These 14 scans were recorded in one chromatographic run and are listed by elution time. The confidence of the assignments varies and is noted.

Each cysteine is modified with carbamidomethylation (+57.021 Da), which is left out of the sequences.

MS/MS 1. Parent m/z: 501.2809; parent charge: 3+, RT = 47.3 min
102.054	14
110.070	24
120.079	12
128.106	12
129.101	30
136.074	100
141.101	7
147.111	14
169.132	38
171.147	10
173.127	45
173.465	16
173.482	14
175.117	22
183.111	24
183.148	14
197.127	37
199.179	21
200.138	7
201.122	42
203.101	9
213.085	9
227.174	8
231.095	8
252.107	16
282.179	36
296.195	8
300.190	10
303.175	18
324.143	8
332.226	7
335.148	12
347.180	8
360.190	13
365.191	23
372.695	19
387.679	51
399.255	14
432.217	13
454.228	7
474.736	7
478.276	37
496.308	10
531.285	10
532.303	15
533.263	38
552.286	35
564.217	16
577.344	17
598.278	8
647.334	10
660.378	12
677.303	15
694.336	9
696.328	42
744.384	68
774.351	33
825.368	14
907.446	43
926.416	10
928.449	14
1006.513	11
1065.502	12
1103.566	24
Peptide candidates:
1) VTVVPVYPDAEGKK | 0.99
Explained intensity: 53%
Bond coverage: 10 of 13
Assigned peaks: 147.111 [y1]; 332.226 [y3]; 532.303 [y5]; 647.334 [y6]; 744.384 [y7]; 372.695 [y7²⁺]; 907.446 [y8]; 454.228 [y8²⁺]; 1006.513 [y9]; 1103.566 [y10]; 552.286 [y10²⁺]; 201.122 [b2]; 300.190 [b3]; 399.255 [b4]; 496.308 [b5]; 129.101 [y1-H2O]; 183.111 [b2-H2O]; 282.179 [b3-H2O]; 173.127 [a2]; 169.132 [int. VP-CO]; 197.127 [int. VP]; 213.085 [int. PD]; 296.195 [int. VVP]; 360.190 [int. PVY]; 598.278 [int. PDAEGK]; 102.054 [imm E]; 136.074 [imm Y]

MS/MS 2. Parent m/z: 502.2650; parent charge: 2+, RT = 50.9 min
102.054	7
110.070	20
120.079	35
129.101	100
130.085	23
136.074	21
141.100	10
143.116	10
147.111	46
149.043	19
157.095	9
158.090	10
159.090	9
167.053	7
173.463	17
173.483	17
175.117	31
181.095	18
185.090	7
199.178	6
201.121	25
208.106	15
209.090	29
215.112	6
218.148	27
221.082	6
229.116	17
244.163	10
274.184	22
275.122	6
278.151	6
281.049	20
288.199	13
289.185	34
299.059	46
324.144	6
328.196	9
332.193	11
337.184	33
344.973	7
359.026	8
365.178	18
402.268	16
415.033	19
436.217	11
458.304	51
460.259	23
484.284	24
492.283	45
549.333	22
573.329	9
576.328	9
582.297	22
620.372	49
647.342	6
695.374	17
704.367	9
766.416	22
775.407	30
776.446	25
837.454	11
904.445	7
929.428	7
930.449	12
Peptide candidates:
1) VEAMLADVR | 0.90
Explained intensity: 13%
Bond coverage: 6 of 8
Source protein: CDK5 regulatory subunit-associated 3 (ROHU_031331, A0A498LSG3)
Assigned peaks: 175.117 [y1]; 274.184 [y2]; 573.329 [y5]; 704.367 [y6]; 775.407 [y7]; 904.445 [y8]; 229.116 [b2]; 158.090 [y1-NH3]; 201.121 [a2]; 102.054 [imm E]
Looks chimeric with: QPGVAFIAAK/2 at m/z 501.29, with 147.111 [y1]; 218.148 [y2]; 289.185 [y3]; 402.268 [y4]; 549.333 [y5]; 620.372 [y6]

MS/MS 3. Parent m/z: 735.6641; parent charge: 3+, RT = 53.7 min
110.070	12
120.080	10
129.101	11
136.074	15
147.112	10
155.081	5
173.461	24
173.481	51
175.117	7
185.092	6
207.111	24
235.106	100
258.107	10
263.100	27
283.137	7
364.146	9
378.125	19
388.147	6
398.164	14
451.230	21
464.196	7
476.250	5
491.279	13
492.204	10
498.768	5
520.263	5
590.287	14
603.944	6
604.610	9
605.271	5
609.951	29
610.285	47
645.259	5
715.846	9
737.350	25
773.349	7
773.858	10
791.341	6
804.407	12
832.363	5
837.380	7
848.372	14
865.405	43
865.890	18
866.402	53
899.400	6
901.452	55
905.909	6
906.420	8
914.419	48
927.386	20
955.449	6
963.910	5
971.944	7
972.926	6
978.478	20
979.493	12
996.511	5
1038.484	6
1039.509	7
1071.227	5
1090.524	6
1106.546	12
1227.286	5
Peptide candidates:
1) DFDPGQDTYQHPPTDGSSLK | 0.99
Explained intensity: 52%
Bond coverage: 10 of 19
Assigned peaks: 147.112 [y1]; 491.279 [y5]; 804.407 [y8]; 901.452 [y9]; 451.230 [y9²⁺]; 715.846 [y13²⁺]; 773.349 [y14²⁺]; 837.380 [y15²⁺]; 865.890 [y16²⁺]; 914.419 [y17²⁺]; 609.951 [y17³⁺]; 971.944 [y18²⁺]; 263.100 [b2]; 378.125 [b3]; 129.101 [y1-H2O]; 905.909 [y17-NH3²⁺]; 235.106 [a2]; 155.081 [int. PG]; 283.137 [int. PGQ]; 398.164 [int. DPGQ]; 110.070 [imm H]; 120.080 [imm F]; 136.074 [imm Y]; 610.285 [y17³⁺ M+1]; 773.858 [y14²⁺ M+1]

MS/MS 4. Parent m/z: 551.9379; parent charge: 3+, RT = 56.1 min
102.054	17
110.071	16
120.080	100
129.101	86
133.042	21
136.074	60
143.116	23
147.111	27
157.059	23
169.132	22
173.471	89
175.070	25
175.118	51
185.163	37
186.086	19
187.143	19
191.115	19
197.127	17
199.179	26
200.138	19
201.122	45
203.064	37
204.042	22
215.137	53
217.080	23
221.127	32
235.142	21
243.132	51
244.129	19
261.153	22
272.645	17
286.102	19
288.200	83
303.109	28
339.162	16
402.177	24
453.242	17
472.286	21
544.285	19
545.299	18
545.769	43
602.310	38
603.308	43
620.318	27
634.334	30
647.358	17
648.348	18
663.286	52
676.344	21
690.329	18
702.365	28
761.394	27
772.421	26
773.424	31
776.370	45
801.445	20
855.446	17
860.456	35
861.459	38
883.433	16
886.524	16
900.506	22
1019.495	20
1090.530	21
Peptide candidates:
1) SDTFIADKLTEEER | 0.99
Explained intensity: 24%
Bond coverage: 7 of 13
Assigned peaks: 175.118 [y1]; 663.286 [y5]; 776.370 [y6]; 1019.495 [y8]; 1090.530 [y9]; 545.769 [y9²⁺]; 602.310 [y10²⁺]; 203.064 [b2]; 286.102 [b3-H2O]; 175.070 [a2]; 102.054 [imm E]; 120.080 [imm F]

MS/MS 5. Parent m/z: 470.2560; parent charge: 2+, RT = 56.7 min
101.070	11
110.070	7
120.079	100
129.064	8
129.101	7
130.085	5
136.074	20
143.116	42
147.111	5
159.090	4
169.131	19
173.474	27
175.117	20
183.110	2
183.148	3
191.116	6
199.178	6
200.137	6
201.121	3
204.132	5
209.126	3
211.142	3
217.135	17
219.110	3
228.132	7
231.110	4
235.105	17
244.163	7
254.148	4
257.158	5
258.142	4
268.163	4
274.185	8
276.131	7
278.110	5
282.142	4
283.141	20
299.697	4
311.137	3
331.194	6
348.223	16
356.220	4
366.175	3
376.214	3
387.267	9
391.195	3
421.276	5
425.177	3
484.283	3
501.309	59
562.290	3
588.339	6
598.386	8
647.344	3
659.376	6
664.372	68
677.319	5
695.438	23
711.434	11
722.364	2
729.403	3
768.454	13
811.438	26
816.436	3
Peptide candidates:
1) GAFYNIVR | 0.99
Explained intensity: 55%
Bond coverage: 6 of 7
Assigned peaks: 175.117 [y1]; 274.185 [y2]; 387.267 [y3]; 501.309 [y4]; 664.372 [y5]; 811.438 [y6]; 129.064 [b2]; 276.131 [b3]; 257.158 [y2-NH3]; 484.283 [y4-NH3]; 647.344 [y5-NH3]; 101.070 [a2]; 191.116 [int. AF-CO]; 200.137 [int. NI-CO]; 219.110 [int. AF]; 228.132 [int. NI]; 278.110 [int. YN]; 283.141 [int. FY-CO]; 311.137 [int. FY]; 391.195 [int. YNI]; 425.177 [int. FYN]; 120.079 [imm F]; 136.074 [imm Y]

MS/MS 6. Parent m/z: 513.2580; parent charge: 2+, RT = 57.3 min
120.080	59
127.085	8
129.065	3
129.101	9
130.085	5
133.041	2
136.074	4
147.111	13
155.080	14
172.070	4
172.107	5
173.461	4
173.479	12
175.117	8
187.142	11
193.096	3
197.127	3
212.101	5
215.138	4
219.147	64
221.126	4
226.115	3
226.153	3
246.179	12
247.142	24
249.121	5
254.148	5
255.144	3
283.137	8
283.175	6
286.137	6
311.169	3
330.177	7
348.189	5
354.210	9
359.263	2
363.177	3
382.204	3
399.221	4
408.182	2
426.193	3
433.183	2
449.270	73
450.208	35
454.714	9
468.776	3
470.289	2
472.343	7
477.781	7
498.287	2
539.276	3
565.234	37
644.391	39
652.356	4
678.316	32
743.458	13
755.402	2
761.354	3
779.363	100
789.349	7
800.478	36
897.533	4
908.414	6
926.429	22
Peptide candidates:
1) VFTLDSGMR | 0.99
Explained intensity: 55%
Bond coverage: 7 of 8
Assigned peaks: 175.117 [y1]; 363.177 [y3]; 450.208 [y4]; 565.234 [y5]; 678.316 [y6]; 779.363 [y7]; 926.429 [y8]; 247.142 [b2]; 348.189 [b3]; 433.183 [y4-NH3]; 761.354 [y7-H2O]; 908.414 [y8-H2O]; 454.714 [y8-H2O²⁺]; 330.177 [b3-H2O]; 219.147 [a2]; 187.142 [int. TL-CO]; 197.127 [int. TL-H2O]; 215.138 [int. TL]; 221.126 [int. FT-CO]; 249.121 [int. FT]; 120.080 [imm F]
Looks chimeric with: AGPGVGDLIVK/2 at m/z 513.30, with 129.065 [b2]; 147.111 [y1]; 226.115 [b3]; 246.179 [y2]; 283.137 [b4]; 359.263 [y3]; 382.204 [b5]; 472.343 [y4]; 644.391 [y6]; 743.458 [y7]; 800.478 [y8]; 897.533 [y9]

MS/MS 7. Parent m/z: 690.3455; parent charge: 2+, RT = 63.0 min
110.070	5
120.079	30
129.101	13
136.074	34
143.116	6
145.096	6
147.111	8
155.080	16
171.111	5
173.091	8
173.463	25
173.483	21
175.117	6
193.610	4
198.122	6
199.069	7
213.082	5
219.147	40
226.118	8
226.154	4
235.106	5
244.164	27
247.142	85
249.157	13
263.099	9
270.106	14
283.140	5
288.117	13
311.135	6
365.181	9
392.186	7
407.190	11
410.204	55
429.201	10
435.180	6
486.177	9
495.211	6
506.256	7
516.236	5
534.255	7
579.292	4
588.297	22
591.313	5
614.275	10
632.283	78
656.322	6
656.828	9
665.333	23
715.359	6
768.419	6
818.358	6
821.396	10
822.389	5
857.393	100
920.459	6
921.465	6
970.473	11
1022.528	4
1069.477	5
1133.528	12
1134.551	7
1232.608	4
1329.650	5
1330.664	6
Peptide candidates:
1) VFYIPQPGDSEK | 0.90
Explained intensity: 60%
Bond coverage: 5 of 11
Assigned peaks: 147.111 [y1]; 632.283 [y6]; 857.393 [y8]; 429.201 [y8²⁺]; 970.473 [y9]; 1133.528 [y10]; 247.142 [b2]; 410.204 [b3]; 129.101 [y1-H2O]; 614.275 [y6-H2O]; 219.147 [a2]; 155.080 [int. PG]; 198.122 [int. PQ-CO]; 226.118 [int. PQ]; 270.106 [int. PGD]; 283.140 [int. QPG]; 311.135 [int. FY]; 486.177 [int. PGDSE]; 120.079 [imm F]; 136.074 [imm Y]

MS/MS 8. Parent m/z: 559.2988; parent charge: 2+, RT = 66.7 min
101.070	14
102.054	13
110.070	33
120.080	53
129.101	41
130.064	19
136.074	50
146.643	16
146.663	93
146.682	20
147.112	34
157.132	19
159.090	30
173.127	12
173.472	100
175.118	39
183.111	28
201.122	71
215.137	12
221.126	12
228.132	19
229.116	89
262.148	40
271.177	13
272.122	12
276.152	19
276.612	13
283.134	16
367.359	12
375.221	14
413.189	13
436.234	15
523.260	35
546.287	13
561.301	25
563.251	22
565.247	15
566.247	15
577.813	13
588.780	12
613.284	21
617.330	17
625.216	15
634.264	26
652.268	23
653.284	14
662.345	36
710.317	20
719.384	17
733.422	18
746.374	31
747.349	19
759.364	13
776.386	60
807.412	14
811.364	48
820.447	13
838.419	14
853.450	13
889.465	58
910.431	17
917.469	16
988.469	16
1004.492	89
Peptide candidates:
1) IDINTWVEK | 0.99
Explained intensity: 34%
Bond coverage: 8 of 8
Assigned peaks: 147.112 [y1]; 276.152 [y2]; 375.221 [y3]; 561.301 [y4]; 662.345 [y5]; 776.386 [y6]; 889.465 [y7]; 1004.492 [y8]; 229.116 [b2]; 129.101 [y1-H2O]; 759.364 [y6-NH3]; 436.234 [y7-H2O²⁺]; 201.122 [a2]; 102.054 [imm E]; 159.090 [imm W]

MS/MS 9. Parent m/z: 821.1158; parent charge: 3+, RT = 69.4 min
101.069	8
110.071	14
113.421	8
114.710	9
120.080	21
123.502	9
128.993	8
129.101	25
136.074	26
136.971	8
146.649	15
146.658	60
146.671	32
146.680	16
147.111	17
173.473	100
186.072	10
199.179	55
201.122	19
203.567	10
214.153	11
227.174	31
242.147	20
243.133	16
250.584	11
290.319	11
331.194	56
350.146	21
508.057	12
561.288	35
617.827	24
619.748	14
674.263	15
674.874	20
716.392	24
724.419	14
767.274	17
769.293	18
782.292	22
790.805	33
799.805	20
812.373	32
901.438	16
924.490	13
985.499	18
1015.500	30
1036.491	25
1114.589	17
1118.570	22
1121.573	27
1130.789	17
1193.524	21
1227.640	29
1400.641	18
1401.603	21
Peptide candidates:
1) ILEEEKELHILVNNAGASGLPSK | 0.90
Explained intensity: 33%
Bond coverage: 8 of 22
Source protein: Retinol dehydrogenase 12 (H4Q32_019623, A0ABQ8LMQ9)
Assigned peaks: 147.111 [y1]; 331.194 [y3]; 716.392 [y8]; 1015.500 [y11]; 1114.589 [y12]; 1227.640 [y13]; 227.174 [b2]; 1121.573 [b9]; 561.288 [b9²⁺]; 617.827 [b10²⁺]; 129.101 [y1-H2O]; 242.147 [y5-H2O²⁺]; 199.179 [a2]; 110.071 [imm H]

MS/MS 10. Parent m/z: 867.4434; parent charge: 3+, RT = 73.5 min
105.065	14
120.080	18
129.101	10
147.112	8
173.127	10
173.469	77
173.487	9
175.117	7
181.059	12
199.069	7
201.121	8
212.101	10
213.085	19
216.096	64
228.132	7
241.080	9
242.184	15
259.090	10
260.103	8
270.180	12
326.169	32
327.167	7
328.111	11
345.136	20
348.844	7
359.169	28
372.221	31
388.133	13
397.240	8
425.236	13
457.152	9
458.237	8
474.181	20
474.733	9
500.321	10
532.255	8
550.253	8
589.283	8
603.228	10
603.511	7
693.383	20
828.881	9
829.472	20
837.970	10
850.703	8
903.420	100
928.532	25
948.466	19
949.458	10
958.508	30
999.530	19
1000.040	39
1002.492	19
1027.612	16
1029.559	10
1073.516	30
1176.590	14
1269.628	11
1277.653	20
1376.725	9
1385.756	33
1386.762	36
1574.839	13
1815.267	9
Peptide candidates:
1) SQEEEPDIVSTPNFVVEVTKPGAK | 0.90
Explained intensity: 47%
Bond coverage: 11 of 23
Source protein: Complement component 1 Q subcomponent-binding protein, mitochondrial (ROHU_004635, A0A498NKL6)
Assigned peaks: 147.112 [y1]; 372.221 [y4]; 500.321 [y5]; 829.472 [y8]; 928.532 [y9]; 1027.612 [y10]; 1385.756 [y13]; 693.383 [y13²⁺]; 999.530 [y19²⁺]; 216.096 [b2]; 345.136 [b3]; 474.181 [b4]; 603.228 [b5]; 129.101 [y1-H2O]; 201.121 [y2-NH3]; 199.069 [b2-NH3]; 328.111 [b3-NH3]; 457.152 [b4-NH3]; 326.169 [int. PDI]; 359.169 [int. PNF]; 388.133 [int. EEE]; 425.236 [int. PDIV]; 458.237 [int. PNFV]; 120.080 [imm F]; 1000.040 [y19²⁺ M+1]; 1386.762 [y13 M+1]

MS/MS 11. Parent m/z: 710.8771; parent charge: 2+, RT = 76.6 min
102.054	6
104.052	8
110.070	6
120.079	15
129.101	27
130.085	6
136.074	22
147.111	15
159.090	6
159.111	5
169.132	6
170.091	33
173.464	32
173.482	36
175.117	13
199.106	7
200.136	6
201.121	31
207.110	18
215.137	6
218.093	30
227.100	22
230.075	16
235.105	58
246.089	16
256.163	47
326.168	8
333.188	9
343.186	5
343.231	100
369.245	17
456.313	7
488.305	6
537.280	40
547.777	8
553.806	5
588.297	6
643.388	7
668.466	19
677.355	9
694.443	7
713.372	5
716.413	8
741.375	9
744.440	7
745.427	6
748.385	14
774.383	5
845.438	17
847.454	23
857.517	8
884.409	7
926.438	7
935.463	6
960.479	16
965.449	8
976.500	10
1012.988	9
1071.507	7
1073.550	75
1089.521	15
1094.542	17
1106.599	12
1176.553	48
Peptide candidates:
1) YAIPEVASSGIWK | 0.99
Explained intensity: 32%
Bond coverage: 8 of 12
Assigned peaks: 147.111 [y1]; 333.188 [y2]; 677.355 [y6]; 748.385 [y7]; 847.454 [y8]; 976.500 [y9]; 1073.550 [y10]; 537.280 [y10²⁺]; 235.105 [b2]; 129.101 [y1-H2O]; 130.085 [y1-NH3]; 207.110 [a2]; 326.168 [int. PEV]; 102.054 [imm E]; 136.074 [imm Y]; 159.090 [imm W]
Looks chimeric with: NMSEDELDDILK/2 at m/z 711.33, with 246.089 [b2]; 488.305 [y4]; 716.413 [y6]; 960.479 [y8]; 1089.521 [y9]; 1176.553 [y10]

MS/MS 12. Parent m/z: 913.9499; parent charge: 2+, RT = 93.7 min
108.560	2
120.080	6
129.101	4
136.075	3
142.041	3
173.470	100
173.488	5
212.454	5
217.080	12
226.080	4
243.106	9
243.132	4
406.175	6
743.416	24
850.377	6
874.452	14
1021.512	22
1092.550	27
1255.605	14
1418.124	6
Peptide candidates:
1) SEINQYAFMPFGLGPR | 0.90
Explained intensity: 49%
Bond coverage: 6 of 15
Assigned peaks: 743.416 [y7]; 874.452 [y8]; 1021.512 [y9]; 1092.550 [y10]; 1255.605 [y11]; 217.080 [b2]; 243.106 [int. NQ]; 243.132 [int. EI]; 120.080 [imm F]; 136.075 [imm Y]

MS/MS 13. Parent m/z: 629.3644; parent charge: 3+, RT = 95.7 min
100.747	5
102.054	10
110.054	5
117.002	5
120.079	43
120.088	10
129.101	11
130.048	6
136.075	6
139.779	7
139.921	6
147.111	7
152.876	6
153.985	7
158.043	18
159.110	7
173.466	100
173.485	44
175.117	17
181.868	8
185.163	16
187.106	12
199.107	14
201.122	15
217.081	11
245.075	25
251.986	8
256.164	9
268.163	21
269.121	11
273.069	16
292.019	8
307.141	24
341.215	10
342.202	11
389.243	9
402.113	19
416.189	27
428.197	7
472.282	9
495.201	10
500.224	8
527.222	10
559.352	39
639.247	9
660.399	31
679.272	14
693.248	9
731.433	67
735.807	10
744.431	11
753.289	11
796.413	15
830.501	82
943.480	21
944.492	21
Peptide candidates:
1) VSVIEPGNFIVATGILTR | 0.90
Explained intensity: 45%
Bond coverage: 9 of 17
Assigned peaks: 175.117 [y1]; 389.243 [y3]; 559.352 [y5]; 660.399 [y6]; 731.433 [y7]; 830.501 [y8]; 187.106 [b2]; 796.413 [b8]; 943.480 [b9]; 268.163 [b3-H2O]; 159.110 [a2]; 269.121 [int. PGN]; 342.202 [int. VIE]; 416.189 [int. PGNF]; 102.054 [imm E]; 120.079 [imm F]; 944.492 [b9 M+1]

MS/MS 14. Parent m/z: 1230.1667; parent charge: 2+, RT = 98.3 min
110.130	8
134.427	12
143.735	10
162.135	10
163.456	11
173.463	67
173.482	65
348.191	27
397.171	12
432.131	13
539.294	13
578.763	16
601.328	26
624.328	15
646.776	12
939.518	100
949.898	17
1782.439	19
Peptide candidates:
1) LAYLYLGDNALEAIPQLPESLR | 0.60
2) another sequence or form | 0.40
Assigned peaks: 601.328 [y5]; 939.518 [y8]; 348.191 [b3]; 624.328 [b5]

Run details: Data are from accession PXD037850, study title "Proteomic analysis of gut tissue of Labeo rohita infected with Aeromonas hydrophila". Organism(s): Labeo rohita. Sample conditions: material: intestine tissue; treatment: vehicle (PBS injection); time: 48 hours post infection. The enzyme used for digestion was trypsin. Precursors were fragmented using HCD; instrument: Orbitrap Fusion.